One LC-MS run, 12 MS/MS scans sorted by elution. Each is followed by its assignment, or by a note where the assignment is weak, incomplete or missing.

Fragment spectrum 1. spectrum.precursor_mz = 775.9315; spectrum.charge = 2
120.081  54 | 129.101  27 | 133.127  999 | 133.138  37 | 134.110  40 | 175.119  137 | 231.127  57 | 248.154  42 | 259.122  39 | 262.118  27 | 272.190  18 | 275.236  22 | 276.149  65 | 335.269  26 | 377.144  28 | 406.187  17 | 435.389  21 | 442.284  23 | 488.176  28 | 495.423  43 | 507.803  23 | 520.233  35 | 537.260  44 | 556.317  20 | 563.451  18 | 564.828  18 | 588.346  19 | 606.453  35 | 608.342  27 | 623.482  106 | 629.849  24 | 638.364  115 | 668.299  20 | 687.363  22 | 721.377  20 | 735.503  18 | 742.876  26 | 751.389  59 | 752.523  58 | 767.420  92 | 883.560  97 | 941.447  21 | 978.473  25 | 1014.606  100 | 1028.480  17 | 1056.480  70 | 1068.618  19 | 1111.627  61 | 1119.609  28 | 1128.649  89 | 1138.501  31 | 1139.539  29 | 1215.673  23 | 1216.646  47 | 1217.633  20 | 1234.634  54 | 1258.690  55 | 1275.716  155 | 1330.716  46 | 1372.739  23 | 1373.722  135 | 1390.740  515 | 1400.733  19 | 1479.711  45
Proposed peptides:
1. [Dimethyl:2H(4)]-QDFNMMEQK[Dimethyl:2H(4)]K[Dimethyl:2H(4)]R	very likely
Annotated peaks:
120.081  54 "immonium F" | 129.101  27 "?" | 133.127  999 "a1" | 133.138  37 "?" | 134.110  40 "?" | 175.119  137 "y1" | 231.127  57 "?" | 248.154  42 "a2" | 259.122  39 "b2-17" | 262.118  27 "int(FN)" | 272.190  18 "?" | 275.236  22 "?" | 276.149  65 "b2" | 335.269  26 "y2" | 377.144  28 "int(DFN)" | 406.187  17 "b3-17" | 435.389  21 "?" | 442.284  23 "y6^2" | 488.176  28 "?" | 495.423  43 "y3" | 507.803  23 "y7^2" | 520.233  35 "b4-17" | 537.260  44 "b4" | 556.317  20 "y8-17^2" | 563.451  18 "?" | 564.828  18 "y8^2" | 588.346  19 "?" | 606.453  35 "y4-17" | 608.342  27 "?" | 623.482  106 "y4" | 629.849  24 "y9-17^2" | 638.364  115 "y9^2" | 668.299  20 "b5" | 687.363  22 "y10-17^2" | 721.377  20 "?" | 735.503  18 "y5-17" | 742.876  26 "?" | 751.389  59 "?" | 752.523  58 "y5" | 767.420  92 "precursor-17^2" | 883.560  97 "y6" | 941.447  21 "?" | 978.473  25 "?" | 1014.606  100 "y7" | 1028.480  17 "?" | 1056.480  70 "?" | 1068.618  19 "?" | 1111.627  61 "y8-17" | 1119.609  28 "?" | 1128.649  89 "y8" | 1138.501  31 "?" | 1139.539  29 "?" | 1215.673  23 "?" | 1216.646  47 "?" | 1217.633  20 "?" | 1234.634  54 "?" | 1258.690  55 "y9-17" | 1275.716  155 "y9" | 1330.716  46 "?" | 1372.739  23 "y10-18" | 1373.722  135 "y10-17" | 1390.740  515 "y10" | 1400.733  19 "?" | 1479.711  45 "?"

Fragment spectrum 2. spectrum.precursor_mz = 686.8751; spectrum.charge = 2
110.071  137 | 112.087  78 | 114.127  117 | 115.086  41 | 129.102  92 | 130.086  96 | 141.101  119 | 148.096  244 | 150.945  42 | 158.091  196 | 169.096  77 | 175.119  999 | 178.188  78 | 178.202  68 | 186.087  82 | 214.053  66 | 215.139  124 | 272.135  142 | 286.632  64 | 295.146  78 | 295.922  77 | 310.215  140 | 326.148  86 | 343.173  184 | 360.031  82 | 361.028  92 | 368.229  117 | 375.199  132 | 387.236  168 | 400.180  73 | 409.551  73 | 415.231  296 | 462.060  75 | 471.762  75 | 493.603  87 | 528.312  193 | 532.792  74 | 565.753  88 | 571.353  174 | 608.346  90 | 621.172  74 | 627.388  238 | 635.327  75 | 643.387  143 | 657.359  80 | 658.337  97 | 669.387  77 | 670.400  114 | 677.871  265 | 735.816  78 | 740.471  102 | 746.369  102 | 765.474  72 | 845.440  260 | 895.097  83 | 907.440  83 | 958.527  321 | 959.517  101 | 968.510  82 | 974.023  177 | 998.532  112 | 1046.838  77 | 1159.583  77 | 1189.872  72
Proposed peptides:
1. GSNK[Dimethyl]LVIEEAER	very likely
Annotated peaks:
110.071  137 "?" | 112.087  78 "immonium R-17" | 114.127  117 "?" | 115.086  41 "?" | 129.102  92 "?" | 130.086  96 "?" | 141.101  119 "?" | 148.096  244 "?" | 150.945  42 "?" | 158.091  196 "y1-17" | 169.096  77 "?" | 175.119  999 "y1" | 178.188  78 "?" | 178.202  68 "?" | 186.087  82 "?" | 214.053  66 "?" | 215.139  124 "?" | 272.135  142 "?" | 286.632  64 "?" | 295.146  78 "?" | 295.922  77 "?" | 310.215  140 "?" | 326.148  86 "?" | 343.173  184 "?" | 360.031  82 "?" | 361.028  92 "?" | 368.229  117 "?" | 375.199  132 "y3" | 387.236  168 "a4" | 400.180  73 "?" | 409.551  73 "?" | 415.231  296 "b4" | 462.060  75 "?" | 471.762  75 "?" | 493.603  87 "?" | 528.312  193 "b5" | 532.792  74 "?" | 565.753  88 "?" | 571.353  174 "?" | 608.346  90 "?" | 621.172  74 "?" | 627.388  238 "b6" | 635.327  75 "?" | 643.387  143 "?" | 657.359  80 "?" | 658.337  97 "?" | 669.387  77 "?" | 670.400  114 "?" | 677.871  265 "precursor-18^2" | 735.816  78 "?" | 740.471  102 "b7" | 746.369  102 "y6" | 765.474  72 "?" | 845.440  260 "y7" | 895.097  83 "?" | 907.440  83 "?" | 958.527  321 "y8" | 959.517  101 "?" | 968.510  82 "?" | 974.023  177 "?" | 998.532  112 "?" | 1046.838  77 "?" | 1159.583  77 "?" | 1189.872  72 "?"

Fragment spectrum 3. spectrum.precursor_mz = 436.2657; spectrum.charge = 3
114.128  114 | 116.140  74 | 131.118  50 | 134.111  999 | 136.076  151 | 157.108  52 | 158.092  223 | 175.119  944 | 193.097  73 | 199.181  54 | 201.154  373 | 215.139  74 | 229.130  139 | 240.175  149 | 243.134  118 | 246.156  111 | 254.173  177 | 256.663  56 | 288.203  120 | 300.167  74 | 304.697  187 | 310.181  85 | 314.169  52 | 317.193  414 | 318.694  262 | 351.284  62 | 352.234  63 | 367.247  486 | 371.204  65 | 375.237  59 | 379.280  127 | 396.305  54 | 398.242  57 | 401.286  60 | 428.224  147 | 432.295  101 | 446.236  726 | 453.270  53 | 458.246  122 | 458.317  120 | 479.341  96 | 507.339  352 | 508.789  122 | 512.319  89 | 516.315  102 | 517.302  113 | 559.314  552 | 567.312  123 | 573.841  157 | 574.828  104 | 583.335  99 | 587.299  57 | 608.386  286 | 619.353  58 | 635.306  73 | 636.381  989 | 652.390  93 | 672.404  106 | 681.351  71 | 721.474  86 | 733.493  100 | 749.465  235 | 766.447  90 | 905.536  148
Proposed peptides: unidentified

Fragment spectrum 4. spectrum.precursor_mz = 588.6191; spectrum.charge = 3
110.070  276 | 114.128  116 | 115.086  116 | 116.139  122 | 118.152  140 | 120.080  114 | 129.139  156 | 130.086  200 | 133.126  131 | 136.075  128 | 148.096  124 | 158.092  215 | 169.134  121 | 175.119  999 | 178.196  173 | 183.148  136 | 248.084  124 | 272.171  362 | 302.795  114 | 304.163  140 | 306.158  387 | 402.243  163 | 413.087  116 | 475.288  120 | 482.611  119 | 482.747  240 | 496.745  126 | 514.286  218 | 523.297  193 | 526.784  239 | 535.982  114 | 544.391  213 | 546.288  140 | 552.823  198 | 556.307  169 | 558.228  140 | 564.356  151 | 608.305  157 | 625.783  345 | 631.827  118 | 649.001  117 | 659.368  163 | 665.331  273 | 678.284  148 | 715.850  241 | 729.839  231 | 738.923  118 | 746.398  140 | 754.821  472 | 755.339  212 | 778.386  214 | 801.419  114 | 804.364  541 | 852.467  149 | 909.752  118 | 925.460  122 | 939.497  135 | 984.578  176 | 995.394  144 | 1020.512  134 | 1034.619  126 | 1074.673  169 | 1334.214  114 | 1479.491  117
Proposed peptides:
1. K[Dimethyl]VEEVRDAMENEMR	toss-up
2. [Dimethyl]-KVEEVRDAMENEMR	long shot
Annotated peaks, assuming the first:
110.070  276 "?" | 114.128  116 "?" | 115.086  116 "?" | 116.139  122 "?" | 118.152  140 "?" | 120.080  114 "?" | 129.139  156 "a1" | 130.086  200 "?" | 133.126  131 "?" | 136.075  128 "?" | 148.096  124 "?" | 158.092  215 "y1-17" | 169.134  121 "?" | 175.119  999 "y1" | 178.196  173 "?" | 183.148  136 "?" | 248.084  124 "?" | 272.171  362 "?" | 302.795  114 "?" | 304.163  140 "?" | 306.158  387 "y2" | 402.243  163 "?" | 413.087  116 "?" | 475.288  120 "?" | 482.611  119 "?" | 482.747  240 "?" | 496.745  126 "?" | 514.286  218 "b4" | 523.297  193 "?" | 526.784  239 "?" | 535.982  114 "?" | 544.391  213 "?" | 546.288  140 "?" | 552.823  198 "?" | 556.307  169 "?" | 558.228  140 "?" | 564.356  151 "?" | 608.305  157 "b10^2" | 625.783  345 "y10^2" | 631.827  118 "?" | 649.001  117 "?" | 659.368  163 "?" | 665.331  273 "b11^2" | 678.284  148 "y5" | 715.850  241 "?" | 729.839  231 "b12^2" | 738.923  118 "?" | 746.398  140 "?" | 754.821  472 "y12^2" | 755.339  212 "?" | 778.386  214 "?" | 801.419  114 "?" | 804.364  541 "y13^2" | 852.467  149 "?" | 909.752  118 "?" | 925.460  122 "?" | 939.497  135 "?" | 984.578  176 "?" | 995.394  144 "y8" | 1020.512  134 "?" | 1034.619  126 "?" | 1074.673  169 "?" | 1334.214  114 "?" | 1479.491  117 "?"

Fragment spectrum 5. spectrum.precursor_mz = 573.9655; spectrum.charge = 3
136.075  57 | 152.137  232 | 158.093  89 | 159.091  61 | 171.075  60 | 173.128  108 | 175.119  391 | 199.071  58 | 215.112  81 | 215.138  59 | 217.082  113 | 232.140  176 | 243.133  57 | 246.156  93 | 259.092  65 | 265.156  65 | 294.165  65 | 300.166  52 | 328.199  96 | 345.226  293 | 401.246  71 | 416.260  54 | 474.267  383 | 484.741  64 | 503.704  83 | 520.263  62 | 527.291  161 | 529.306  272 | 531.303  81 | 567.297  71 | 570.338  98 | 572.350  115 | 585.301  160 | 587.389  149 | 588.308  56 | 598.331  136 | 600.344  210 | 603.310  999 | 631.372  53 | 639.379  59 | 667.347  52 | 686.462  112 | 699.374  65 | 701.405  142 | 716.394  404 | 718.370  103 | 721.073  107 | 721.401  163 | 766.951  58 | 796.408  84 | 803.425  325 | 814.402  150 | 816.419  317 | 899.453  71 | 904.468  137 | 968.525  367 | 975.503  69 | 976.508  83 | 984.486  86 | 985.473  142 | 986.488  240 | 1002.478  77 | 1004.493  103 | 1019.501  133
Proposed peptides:
1. [Dimethyl:2H(4)]-AEDLERGTDATSAVPR	long shot
Annotated peaks:
136.075  57 "?" | 152.137  232 "?" | 158.093  89 "y1-17" | 159.091  61 "?" | 171.075  60 "?" | 173.128  108 "?" | 175.119  391 "y1" | 199.071  58 "?" | 215.112  81 "?" | 215.138  59 "?" | 217.082  113 "?" | 232.140  176 "?" | 243.133  57 "?" | 246.156  93 "?" | 259.092  65 "?" | 265.156  65 "y5^2" | 294.165  65 "?" | 300.166  52 "?" | 328.199  96 "?" | 345.226  293 "?" | 401.246  71 "?" | 416.260  54 "?" | 474.267  383 "?" | 484.741  64 "?" | 503.704  83 "?" | 520.263  62 "?" | 527.291  161 "?" | 529.306  272 "y5" | 531.303  81 "?" | 567.297  71 "?" | 570.338  98 "?" | 572.350  115 "?" | 585.301  160 "?" | 587.389  149 "?" | 588.308  56 "?" | 598.331  136 "?" | 600.344  210 "?" | 603.310  999 "?" | 631.372  53 "?" | 639.379  59 "?" | 667.347  52 "?" | 686.462  112 "?" | 699.374  65 "?" | 701.405  142 "y7" | 716.394  404 "?" | 718.370  103 "?" | 721.073  107 "?" | 721.401  163 "?" | 766.951  58 "?" | 796.408  84 "?" | 803.425  325 "b7" | 814.402  150 "?" | 816.419  317 "y8" | 899.453  71 "y9-18" | 904.468  137 "b8" | 968.525  367 "?" | 975.503  69 "?" | 976.508  83 "?" | 984.486  86 "?" | 985.473  142 "?" | 986.488  240 "?" | 1002.478  77 "b9-17" | 1004.493  103 "?" | 1019.501  133 "b9"

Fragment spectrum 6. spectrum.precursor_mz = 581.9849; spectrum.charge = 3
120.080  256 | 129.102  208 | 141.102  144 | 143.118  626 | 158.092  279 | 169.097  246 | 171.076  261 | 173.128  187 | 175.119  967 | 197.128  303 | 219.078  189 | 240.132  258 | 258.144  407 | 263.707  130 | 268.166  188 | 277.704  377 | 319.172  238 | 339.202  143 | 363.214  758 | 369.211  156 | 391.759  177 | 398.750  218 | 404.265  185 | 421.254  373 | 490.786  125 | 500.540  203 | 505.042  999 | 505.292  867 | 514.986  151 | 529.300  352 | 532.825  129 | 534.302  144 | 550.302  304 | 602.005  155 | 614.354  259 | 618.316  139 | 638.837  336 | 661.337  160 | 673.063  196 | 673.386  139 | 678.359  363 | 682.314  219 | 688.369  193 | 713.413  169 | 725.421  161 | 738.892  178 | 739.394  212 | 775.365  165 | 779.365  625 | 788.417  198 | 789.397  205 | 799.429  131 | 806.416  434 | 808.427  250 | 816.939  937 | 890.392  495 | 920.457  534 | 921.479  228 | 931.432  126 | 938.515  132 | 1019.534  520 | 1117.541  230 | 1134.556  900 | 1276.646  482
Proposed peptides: unknown

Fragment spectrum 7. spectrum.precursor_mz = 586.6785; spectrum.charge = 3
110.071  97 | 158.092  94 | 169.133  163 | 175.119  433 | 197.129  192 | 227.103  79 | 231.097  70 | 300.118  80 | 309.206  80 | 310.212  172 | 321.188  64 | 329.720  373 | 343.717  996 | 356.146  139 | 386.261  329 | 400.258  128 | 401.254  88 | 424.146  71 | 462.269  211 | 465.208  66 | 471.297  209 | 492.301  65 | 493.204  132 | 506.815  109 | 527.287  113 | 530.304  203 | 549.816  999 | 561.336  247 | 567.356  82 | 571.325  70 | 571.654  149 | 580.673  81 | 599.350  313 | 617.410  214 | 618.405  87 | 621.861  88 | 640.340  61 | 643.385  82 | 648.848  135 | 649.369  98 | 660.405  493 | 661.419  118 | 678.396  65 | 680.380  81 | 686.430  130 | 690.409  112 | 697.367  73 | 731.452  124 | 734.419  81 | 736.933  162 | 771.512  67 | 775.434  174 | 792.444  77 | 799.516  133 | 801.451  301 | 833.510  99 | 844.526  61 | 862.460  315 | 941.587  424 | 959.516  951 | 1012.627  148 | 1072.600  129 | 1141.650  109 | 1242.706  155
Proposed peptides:
1. [Dimethyl]-KELMK[Dimethyl]LPSDVVTSVR	very likely
Annotated peaks:
110.071  97 "?" | 158.092  94 "y1-17" | 169.133  163 "?" | 175.119  433 "y1" | 197.129  192 "?" | 227.103  79 "?" | 231.097  70 "?" | 300.118  80 "int(PSD)" | 309.206  80 "?" | 310.212  172 "?" | 321.188  64 "?" | 329.720  373 "?" | 343.717  996 "b5^2" | 356.146  139 "?" | 386.261  329 "?" | 400.258  128 "b6^2" | 401.254  88 "?" | 424.146  71 "?" | 462.269  211 "y4" | 465.208  66 "?" | 471.297  209 "?" | 492.301  65 "b8^2" | 493.204  132 "?" | 506.815  109 "?" | 527.287  113 "?" | 530.304  203 "b4" | 549.816  999 "b9^2" | 561.336  247 "y5" | 567.356  82 "?" | 571.325  70 "?" | 571.654  149 "?" | 580.673  81 "precursor-18^3" | 599.350  313 "b10^2" | 617.410  214 "?" | 618.405  87 "?" | 621.861  88 "?" | 640.340  61 "?" | 643.385  82 "y6-17" | 648.848  135 "?" | 649.369  98 "?" | 660.405  493 "y6" | 661.419  118 "?" | 678.396  65 "?" | 680.380  81 "y12^2" | 686.430  130 "b5" | 690.409  112 "b12-18^2" | 697.367  73 "?" | 731.452  124 "?" | 734.419  81 "b13-17^2" | 736.933  162 "y13^2" | 771.512  67 "a6" | 775.434  174 "y7" | 792.444  77 "?" | 799.516  133 "b6" | 801.451  301 "y14^2" | 833.510  99 "?" | 844.526  61 "?" | 862.460  315 "y8" | 941.587  424 "?" | 959.516  951 "y9" | 1012.627  148 "?" | 1072.600  129 "y10" | 1141.650  109 "?" | 1242.706  155 "?"

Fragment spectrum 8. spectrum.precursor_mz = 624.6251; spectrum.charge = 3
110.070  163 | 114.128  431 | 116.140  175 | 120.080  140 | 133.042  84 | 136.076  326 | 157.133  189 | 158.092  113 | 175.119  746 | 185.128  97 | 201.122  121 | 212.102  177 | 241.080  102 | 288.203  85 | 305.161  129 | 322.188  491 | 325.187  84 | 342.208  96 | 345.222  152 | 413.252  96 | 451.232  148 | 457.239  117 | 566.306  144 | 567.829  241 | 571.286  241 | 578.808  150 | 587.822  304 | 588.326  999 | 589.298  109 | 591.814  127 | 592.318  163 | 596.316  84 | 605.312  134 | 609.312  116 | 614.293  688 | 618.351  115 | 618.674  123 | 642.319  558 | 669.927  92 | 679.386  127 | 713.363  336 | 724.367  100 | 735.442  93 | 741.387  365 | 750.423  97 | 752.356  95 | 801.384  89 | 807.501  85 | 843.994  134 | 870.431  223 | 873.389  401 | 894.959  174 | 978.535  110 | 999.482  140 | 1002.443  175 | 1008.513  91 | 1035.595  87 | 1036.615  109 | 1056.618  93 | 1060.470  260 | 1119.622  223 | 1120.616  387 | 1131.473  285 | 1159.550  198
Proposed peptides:
1. NDAK[Dimethyl]NAVEEC[Carbamidomethyl]VYEFR	likely
Annotated peaks:
110.070  163 "?" | 114.128  431 "?" | 116.140  175 "?" | 120.080  140 "immonium F" | 133.042  84 "immonium C(cam)" | 136.076  326 "immonium Y" | 157.133  189 "?" | 158.092  113 "y1-17" | 175.119  746 "y1" | 185.128  97 "?" | 201.122  121 "?" | 212.102  177 "?" | 241.080  102 "?" | 288.203  85 "?" | 305.161  129 "y2-17" | 322.188  491 "y2" | 325.187  84 "?" | 342.208  96 "?" | 345.222  152 "?" | 413.252  96 "int(AK[Dimethyl]NA)" | 451.232  148 "y3" | 457.239  117 "b4" | 566.306  144 "?" | 567.829  241 "?" | 571.286  241 "b5" | 578.808  150 "?" | 587.822  304 "?" | 588.326  999 "?" | 589.298  109 "?" | 591.814  127 "?" | 592.318  163 "?" | 596.316  84 "?" | 605.312  134 "?" | 609.312  116 "?" | 614.293  688 "y4" | 618.351  115 "?" | 618.674  123 "?" | 642.319  558 "b6" | 669.927  92 "?" | 679.386  127 "?" | 713.363  336 "y5" | 724.367  100 "b7-17" | 735.442  93 "?" | 741.387  365 "b7" | 750.423  97 "?" | 752.356  95 "?" | 801.384  89 "?" | 807.501  85 "?" | 843.994  134 "?" | 870.431  223 "b8" | 873.389  401 "y6" | 894.959  174 "?" | 978.535  110 "?" | 999.482  140 "b9" | 1002.443  175 "y7" | 1008.513  91 "?" | 1035.595  87 "?" | 1036.615  109 "?" | 1056.618  93 "?" | 1060.470  260 "?" | 1119.622  223 "?" | 1120.616  387 "?" | 1131.473  285 "y8" | 1159.550  198 "?"

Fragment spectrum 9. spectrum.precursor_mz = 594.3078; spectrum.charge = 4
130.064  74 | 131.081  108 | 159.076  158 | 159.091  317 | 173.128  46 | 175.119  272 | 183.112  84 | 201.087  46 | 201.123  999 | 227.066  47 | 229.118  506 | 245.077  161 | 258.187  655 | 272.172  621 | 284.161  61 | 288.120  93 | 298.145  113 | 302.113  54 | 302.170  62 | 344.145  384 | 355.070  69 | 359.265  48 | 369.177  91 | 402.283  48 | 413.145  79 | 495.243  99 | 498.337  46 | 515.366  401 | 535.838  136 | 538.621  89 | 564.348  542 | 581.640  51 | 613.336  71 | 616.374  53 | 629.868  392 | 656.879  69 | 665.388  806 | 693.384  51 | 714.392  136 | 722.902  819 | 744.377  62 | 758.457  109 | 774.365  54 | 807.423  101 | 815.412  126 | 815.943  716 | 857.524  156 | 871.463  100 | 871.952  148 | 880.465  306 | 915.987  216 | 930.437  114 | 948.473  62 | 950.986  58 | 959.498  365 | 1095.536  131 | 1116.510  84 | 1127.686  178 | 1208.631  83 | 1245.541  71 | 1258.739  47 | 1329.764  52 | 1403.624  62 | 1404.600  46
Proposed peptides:
1. VEDLSAEWDAMGGK[Dimethyl]VQDIK[Dimethyl]AR	very likely
Annotated peaks:
130.064  74 "?" | 131.081  108 "int(SA-28)" | 159.076  158 "int(SA)" | 159.091  317 "immonium W" | 173.128  46 "?" | 175.119  272 "y1" | 183.112  84 "?" | 201.087  46 "int(AE)" | 201.123  999 "a2" | 227.066  47 "int(ED-18)" | 229.118  506 "b2" | 245.077  161 "int(ED)" | 258.187  655 "y4^2" | 272.172  621 "?" | 284.161  61 "?" | 288.120  93 "int(SAE)" | 298.145  113 "?" | 302.113  54 "int(WD)" | 302.170  62 "?" | 344.145  384 "b3" | 355.070  69 "?" | 359.265  48 "?" | 369.177  91 "?" | 402.283  48 "y3" | 413.145  79 "?" | 495.243  99 "?" | 498.337  46 "y4-17" | 515.366  401 "y4" | 535.838  136 "y9^2" | 538.621  89 "?" | 564.348  542 "y10^2" | 581.640  51 "?" | 613.336  71 "?" | 616.374  53 "?" | 629.868  392 "y11^2" | 656.879  69 "y12-17^2" | 665.388  806 "y12^2" | 693.384  51 "?" | 714.392  136 "y13-17^2" | 722.902  819 "y13^2" | 744.377  62 "?" | 758.457  109 "y6" | 774.365  54 "?" | 807.423  101 "y14-17^2" | 815.412  126 "?" | 815.943  716 "y14^2" | 857.524  156 "y7" | 871.463  100 "y15-18^2" | 871.952  148 "y15-17^2" | 880.465  306 "y15^2" | 915.987  216 "y16^2" | 930.437  114 "?" | 948.473  62 "?" | 950.986  58 "y17-17^2" | 959.498  365 "y17^2" | 1095.536  131 "?" | 1116.510  84 "?" | 1127.686  178 "y10" | 1208.631  83 "?" | 1245.541  71 "?" | 1258.739  47 "y11" | 1329.764  52 "y12" | 1403.624  62 "?" | 1404.600  46 "?"

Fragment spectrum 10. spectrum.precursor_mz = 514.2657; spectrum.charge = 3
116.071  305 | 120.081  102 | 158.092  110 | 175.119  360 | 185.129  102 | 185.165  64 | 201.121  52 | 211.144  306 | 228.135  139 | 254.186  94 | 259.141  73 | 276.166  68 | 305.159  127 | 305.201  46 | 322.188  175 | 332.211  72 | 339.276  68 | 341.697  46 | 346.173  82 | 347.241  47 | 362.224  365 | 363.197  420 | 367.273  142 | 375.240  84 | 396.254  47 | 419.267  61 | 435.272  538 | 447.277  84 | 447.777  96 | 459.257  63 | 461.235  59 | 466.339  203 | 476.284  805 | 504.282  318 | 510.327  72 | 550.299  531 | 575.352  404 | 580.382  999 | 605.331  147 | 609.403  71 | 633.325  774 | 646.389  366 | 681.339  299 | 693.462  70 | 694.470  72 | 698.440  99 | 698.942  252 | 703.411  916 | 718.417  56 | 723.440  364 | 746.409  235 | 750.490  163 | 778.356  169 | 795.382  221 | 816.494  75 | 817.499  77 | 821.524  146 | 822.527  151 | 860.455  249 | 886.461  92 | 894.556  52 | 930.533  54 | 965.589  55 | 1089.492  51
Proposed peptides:
1. AK[Dimethyl]FEELNMDLFR	very likely
Annotated peaks:
116.071  305 "?" | 120.081  102 "immonium F" | 158.092  110 "y1-17" | 175.119  360 "y1" | 185.129  102 "?" | 185.165  64 "?" | 201.121  52 "?" | 211.144  306 "b2-17" | 228.135  139 "?" | 254.186  94 "?" | 259.141  73 "?" | 276.166  68 "?" | 305.159  127 "y2-17" | 305.201  46 "?" | 322.188  175 "y2" | 332.211  72 "?" | 339.276  68 "?" | 341.697  46 "?" | 346.173  82 "?" | 347.241  47 "a3" | 362.224  365 "?" | 363.197  420 "?" | 367.273  142 "?" | 375.240  84 "b3" | 396.254  47 "?" | 419.267  61 "?" | 435.272  538 "y3" | 447.277  84 "?" | 447.777  96 "?" | 459.257  63 "?" | 461.235  59 "?" | 466.339  203 "?" | 476.284  805 "a4" | 504.282  318 "b4" | 510.327  72 "?" | 550.299  531 "y4" | 575.352  404 "?" | 580.382  999 "?" | 605.331  147 "a5" | 609.403  71 "?" | 633.325  774 "b5" | 646.389  366 "?" | 681.339  299 "y5" | 693.462  70 "?" | 694.470  72 "?" | 698.440  99 "?" | 698.942  252 "?" | 703.411  916 "?" | 718.417  56 "a6" | 723.440  364 "?" | 746.409  235 "b6" | 750.490  163 "?" | 778.356  169 "y6-17" | 795.382  221 "y6" | 816.494  75 "?" | 817.499  77 "?" | 821.524  146 "?" | 822.527  151 "?" | 860.455  249 "b7" | 886.461  92 "?" | 894.556  52 "?" | 930.533  54 "?" | 965.589  55 "?" | 1089.492  51 "b9-17"

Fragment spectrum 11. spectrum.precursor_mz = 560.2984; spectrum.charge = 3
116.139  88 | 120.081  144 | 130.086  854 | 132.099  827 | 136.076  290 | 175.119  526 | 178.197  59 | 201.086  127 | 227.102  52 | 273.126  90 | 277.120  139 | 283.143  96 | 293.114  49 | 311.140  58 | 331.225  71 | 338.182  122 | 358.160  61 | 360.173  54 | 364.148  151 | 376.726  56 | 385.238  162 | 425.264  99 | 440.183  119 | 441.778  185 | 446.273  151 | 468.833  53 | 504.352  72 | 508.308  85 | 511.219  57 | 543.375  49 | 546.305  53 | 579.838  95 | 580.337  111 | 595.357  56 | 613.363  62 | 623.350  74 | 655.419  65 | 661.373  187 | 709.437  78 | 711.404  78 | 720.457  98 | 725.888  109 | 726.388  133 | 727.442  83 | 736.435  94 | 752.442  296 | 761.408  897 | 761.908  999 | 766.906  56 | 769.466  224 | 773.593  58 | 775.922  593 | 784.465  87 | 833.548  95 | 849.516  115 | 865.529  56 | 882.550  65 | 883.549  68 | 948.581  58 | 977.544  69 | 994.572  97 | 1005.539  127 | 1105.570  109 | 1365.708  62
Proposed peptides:
1. [Dimethyl]-EAEYFELPELVRR	very likely
Annotated peaks:
116.139  88 "?" | 120.081  144 "immonium F" | 130.086  854 "a1" | 132.099  827 "?" | 136.076  290 "immonium Y" | 175.119  526 "y1" | 178.197  59 "?" | 201.086  127 "int(AE)" | 227.102  52 "int(PE)" | 273.126  90 "?" | 277.120  139 "int(FE)" | 283.143  96 "int(YF-28)" | 293.114  49 "int(EY)" | 311.140  58 "int(YF)" | 331.225  71 "y2" | 338.182  122 "?" | 358.160  61 "b3" | 360.173  54 "?" | 364.148  151 "int(AEY)" | 376.726  56 "y6-17^2" | 385.238  162 "y6^2" | 425.264  99 "?" | 440.183  119 "int(EYF)" | 441.778  185 "y7^2" | 446.273  151 "?" | 468.833  53 "?" | 504.352  72 "?" | 508.308  85 "?" | 511.219  57 "int(AEYF)" | 543.375  49 "y4" | 546.305  53 "?" | 579.838  95 "y9^2" | 580.337  111 "y9^2 iso1" | 595.357  56 "int(PELVR)" | 613.363  62 "?" | 623.350  74 "?" | 655.419  65 "?" | 661.373  187 "y10^2" | 709.437  78 "?" | 711.404  78 "?" | 720.457  98 "?" | 725.888  109 "y11^2" | 726.388  133 "y11^2 iso1" | 727.442  83 "?" | 736.435  94 "?" | 752.442  296 "y6-17" | 761.408  897 "y12^2" | 761.908  999 "y12^2 iso1" | 766.906  56 "?" | 769.466  224 "y6" | 773.593  58 "?" | 775.922  593 "?" | 784.465  87 "?" | 833.548  95 "?" | 849.516  115 "?" | 865.529  56 "y7-17" | 882.550  65 "y7" | 883.549  68 "y7 iso1" | 948.581  58 "?" | 977.544  69 "?" | 994.572  97 "y8-17" | 1005.539  127 "?" | 1105.570  109 "?" | 1365.708  62 "?"

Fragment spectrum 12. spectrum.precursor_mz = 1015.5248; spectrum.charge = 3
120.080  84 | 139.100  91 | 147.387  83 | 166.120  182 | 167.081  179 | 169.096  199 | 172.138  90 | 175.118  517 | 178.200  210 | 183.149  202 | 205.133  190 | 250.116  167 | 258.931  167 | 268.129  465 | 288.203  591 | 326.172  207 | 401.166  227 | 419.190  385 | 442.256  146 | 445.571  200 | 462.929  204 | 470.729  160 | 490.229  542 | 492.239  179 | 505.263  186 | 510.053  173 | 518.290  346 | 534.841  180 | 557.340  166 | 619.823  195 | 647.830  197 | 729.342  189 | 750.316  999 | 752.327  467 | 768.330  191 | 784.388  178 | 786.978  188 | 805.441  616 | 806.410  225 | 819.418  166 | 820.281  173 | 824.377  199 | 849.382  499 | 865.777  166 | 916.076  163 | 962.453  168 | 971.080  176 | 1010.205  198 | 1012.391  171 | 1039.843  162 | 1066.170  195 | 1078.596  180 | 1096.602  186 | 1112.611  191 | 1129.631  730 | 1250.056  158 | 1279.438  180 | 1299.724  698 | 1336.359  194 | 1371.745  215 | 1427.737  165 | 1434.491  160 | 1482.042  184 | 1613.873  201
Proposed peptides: no confident match

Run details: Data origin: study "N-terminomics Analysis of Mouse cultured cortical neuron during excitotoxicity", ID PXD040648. The sample is from Mus musculus. The study asks which neuronal proteins are proteolytically processed during glutamate-induced excitotoxicity, using N-terminomics (TAILS) on cultured mouse cortical neurons. Untreated neurons and neurons treated with 100 µM glutamate, with or without 20 µM calpeptin, for 30 or 240 min were differentially dimethyl-labelled and combined 1:1, in three biological replicates. These runs appear to be fractions of a calpeptin plus glutamate, 240 min, replicate 3 mix. Sample conditions: strain: C57BL/6; material: primary cortical neurons (embryonic, 7 days in vitro); medium: neurobasal medium with B27; extract: N-terminal peptide enrichment (TAILS); fraction: fraction 2. The digest was prepared with trypsin. Instrument: LTQ Orbitrap (fragmentation by HCD).